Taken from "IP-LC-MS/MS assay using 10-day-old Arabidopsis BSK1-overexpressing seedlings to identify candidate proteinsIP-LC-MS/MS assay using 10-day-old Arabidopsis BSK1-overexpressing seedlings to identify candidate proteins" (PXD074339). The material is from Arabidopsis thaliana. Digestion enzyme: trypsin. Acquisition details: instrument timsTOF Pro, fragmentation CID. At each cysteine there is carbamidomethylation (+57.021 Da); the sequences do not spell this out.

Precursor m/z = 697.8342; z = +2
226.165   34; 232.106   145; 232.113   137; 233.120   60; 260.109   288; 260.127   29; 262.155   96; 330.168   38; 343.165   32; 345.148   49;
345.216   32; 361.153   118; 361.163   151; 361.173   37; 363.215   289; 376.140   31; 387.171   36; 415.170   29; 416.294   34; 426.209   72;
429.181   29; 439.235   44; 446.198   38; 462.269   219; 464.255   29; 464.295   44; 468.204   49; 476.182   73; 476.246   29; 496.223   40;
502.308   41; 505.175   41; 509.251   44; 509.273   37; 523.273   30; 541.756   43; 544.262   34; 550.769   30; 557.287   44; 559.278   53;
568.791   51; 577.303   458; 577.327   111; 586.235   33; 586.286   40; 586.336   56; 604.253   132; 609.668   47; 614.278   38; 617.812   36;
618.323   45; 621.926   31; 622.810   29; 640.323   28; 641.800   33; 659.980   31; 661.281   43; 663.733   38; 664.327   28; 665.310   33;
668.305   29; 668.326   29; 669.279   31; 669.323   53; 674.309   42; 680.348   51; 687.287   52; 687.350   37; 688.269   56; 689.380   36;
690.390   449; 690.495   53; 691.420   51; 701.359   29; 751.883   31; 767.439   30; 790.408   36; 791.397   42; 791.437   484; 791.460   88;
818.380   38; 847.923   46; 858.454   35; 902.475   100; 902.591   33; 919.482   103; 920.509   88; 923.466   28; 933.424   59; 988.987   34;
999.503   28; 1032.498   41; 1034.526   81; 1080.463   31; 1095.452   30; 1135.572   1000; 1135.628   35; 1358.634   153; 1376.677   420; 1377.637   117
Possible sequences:
  CVTDQTLDVTSR | 0.99
PTMs: only the fixed ones | Calculated monoisotopic mass: 1393.6507 Da | Explained intensity: 50% | Bonds covered: 9 of 11 | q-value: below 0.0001 | Observed mass: 1393.654 Da
Interpreted peaks:
| m/z | ion |
|---|---|
| 232.11 | a2 |
| 260.11 | b2 |
| 262.16 | y2 |
| 330.17 | TLD internal |
| 361.15 | b3 |
| 462.27 | y4 |
| 476.18 | b4 |
| 509.25 | y9-17(2+) |
| 559.28 | y5-18 |
| 577.30 | y5 |
| 586.24 | b5-18 |
| 604.25 | b5 |
| 617.81 | y11(2+) |
| 687.29 | b6-18 |
| 688.27 | b6-17 |
| 690.39 | y6 |
| 791.44 | y7 |
| 818.38 | b7 |
| 902.48 | y8-17 |
| 919.48 | y8 |
| 933.42 | b8 |
| 1034.53 | y9 |
| 1135.57 | y10 |